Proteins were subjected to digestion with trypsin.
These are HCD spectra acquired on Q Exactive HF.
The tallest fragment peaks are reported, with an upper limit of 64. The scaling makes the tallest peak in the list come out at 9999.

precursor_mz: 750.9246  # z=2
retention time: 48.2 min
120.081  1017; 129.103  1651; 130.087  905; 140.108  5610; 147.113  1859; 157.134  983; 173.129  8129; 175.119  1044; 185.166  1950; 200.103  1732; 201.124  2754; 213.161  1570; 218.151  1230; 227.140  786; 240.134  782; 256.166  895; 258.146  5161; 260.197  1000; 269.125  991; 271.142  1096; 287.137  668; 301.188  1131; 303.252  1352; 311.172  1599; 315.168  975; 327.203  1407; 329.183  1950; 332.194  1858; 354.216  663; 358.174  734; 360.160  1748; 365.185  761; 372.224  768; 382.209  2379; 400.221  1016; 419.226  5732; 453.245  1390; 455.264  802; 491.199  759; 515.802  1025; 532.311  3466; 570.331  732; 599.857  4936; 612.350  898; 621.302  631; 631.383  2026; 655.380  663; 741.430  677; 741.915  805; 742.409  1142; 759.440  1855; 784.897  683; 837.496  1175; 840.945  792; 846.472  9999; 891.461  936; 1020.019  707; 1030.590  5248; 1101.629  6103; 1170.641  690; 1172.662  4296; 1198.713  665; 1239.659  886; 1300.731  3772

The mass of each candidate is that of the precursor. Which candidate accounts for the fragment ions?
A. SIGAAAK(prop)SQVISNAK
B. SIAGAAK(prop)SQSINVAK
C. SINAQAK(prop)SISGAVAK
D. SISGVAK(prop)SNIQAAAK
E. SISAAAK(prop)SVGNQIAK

(A)
b and y ions with a match: 19 for A, 15 for B, 6 for C, 4 for D and 4 for E.

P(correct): 90%
Interpreted peaks:
* 129.10 = y1-H2O
* 130.09 = y1-NH3
* 147.11 = y1
* 173.13 = a2
* 185.17 = VI-CO internal
* 200.10 = GAA internal
* 201.12 = b2
* 213.16 = VI internal
* 218.15 = y2
* 240.13 = b3-H2O
* 256.17 = AK(prop) internal
* 258.15 = b3
* 271.14 = GAAA internal
* 301.19 = a4
* 311.17 = b4-H2O
* 315.17 = y3-NH3
* 327.20 = AAK(prop) internal
* 329.18 = b4
* 332.19 = y3
* 372.22 = a5
* 382.21 = b5-H2O
* 400.22 = b5
* 419.23 = y4
* 453.25 = b6-H2O
* 515.80 = y9^2
* 532.31 = y5
* 631.38 = y6
* 655.38 = b7
* 741.43 = y7-H2O
* 741.92 = parent-H2O^2
* 742.41 = b8
* 759.44 = y7
* 846.47 = y8
* 1030.59 = y9
* 1101.63 = y10
* 1172.66 = y11
* 1300.73 = y13